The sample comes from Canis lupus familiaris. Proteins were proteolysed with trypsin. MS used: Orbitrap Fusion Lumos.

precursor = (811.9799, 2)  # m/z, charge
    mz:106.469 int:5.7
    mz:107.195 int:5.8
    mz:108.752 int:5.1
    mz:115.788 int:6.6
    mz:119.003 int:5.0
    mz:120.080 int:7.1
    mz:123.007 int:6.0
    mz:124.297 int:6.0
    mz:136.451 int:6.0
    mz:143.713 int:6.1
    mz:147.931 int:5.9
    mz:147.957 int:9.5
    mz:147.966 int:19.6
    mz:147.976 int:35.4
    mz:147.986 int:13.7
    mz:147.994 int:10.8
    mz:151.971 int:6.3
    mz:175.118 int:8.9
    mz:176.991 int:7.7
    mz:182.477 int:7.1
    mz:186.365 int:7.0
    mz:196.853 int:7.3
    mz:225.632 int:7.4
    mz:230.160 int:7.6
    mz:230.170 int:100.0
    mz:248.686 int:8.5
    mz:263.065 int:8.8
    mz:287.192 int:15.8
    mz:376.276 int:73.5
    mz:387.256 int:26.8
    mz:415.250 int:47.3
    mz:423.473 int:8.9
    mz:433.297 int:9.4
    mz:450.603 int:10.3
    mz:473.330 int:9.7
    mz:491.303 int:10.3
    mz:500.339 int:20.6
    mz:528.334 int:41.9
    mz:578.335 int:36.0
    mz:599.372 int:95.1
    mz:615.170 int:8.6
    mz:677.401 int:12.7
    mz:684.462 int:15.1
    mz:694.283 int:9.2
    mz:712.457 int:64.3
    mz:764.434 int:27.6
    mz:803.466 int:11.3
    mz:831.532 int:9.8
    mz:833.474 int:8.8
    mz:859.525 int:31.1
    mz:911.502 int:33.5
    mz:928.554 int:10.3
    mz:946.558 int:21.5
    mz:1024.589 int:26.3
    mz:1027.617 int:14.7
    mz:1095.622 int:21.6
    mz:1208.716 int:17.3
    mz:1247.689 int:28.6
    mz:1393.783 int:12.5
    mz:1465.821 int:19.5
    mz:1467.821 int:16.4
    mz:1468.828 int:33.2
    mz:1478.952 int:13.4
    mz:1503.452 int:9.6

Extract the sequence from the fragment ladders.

The precursor ion (m/z 811.9799, charge 2+) has a neutral mass of 1621.945 Da.

The y ions, taken from the C-terminus, build up from water plus a proton (19.018):
y1 376.276: +357.258 = K(+229.16)
y2 491.303: +115.027 = D
y3 578.335: +87.032 = S
y4 677.401: +99.066 = V
y5 764.434: +87.033 = S
y6 911.502: +147.068 = F
y7 1024.589: +113.087 = L/I
y8 1095.622: +71.033 = A
y9 1208.716: +113.094 = L/I
From the end of the y ladder to the whole peptide (MH+): 414.24 = a mass that would fit A + N, or G + Q, after taking off the terminal +229.16

b ions read from the N-terminal end; the starting point is a proton (1.007):
b1 287.192: +286.185 = G with the terminal +229.16
b2 415.250: +128.058 = Q
b3 528.334: +113.084 = L/I
b4 599.372: +71.038 = A
b5 712.457: +113.085 = L/I
b6 859.525: +147.068 = F
b7 946.558: +87.033 = S
b? 1247.689: +301.131 = a stretch of undetermined residues
MH+ less water exceeds the last b ion by 357.25, corresponding to K(+229.16)

For the matched peptide, [TMT6plex]-GQLALFSVSDK[TMT6plex], the calculated mass is 1621.945 Da. The mass differences alone cannot distinguish L from I.

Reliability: confident
Matched peaks: {"F immonium": 120.08, "intact tag": 230.17, "b1": 287.19, "y1": 376.28, "a2": 387.26, "b2": 415.25, "y2": 491.30, "a3": 500.34, "b3": 528.33, "y3": 578.34, "b4": 599.37, "y4": 677.40, "a5": 684.46, "b5": 712.46, "y5": 764.43, "precursor-NH3++": 803.47, "a6": 831.53, "b6": 859.53, "y6": 911.50, "b7-H2O": 928.55, "b7": 946.56, "y7": 1024.59, "b8-H2O": 1027.62, "y8": 1095.62, "y9": 1208.72, "b10": 1247.69}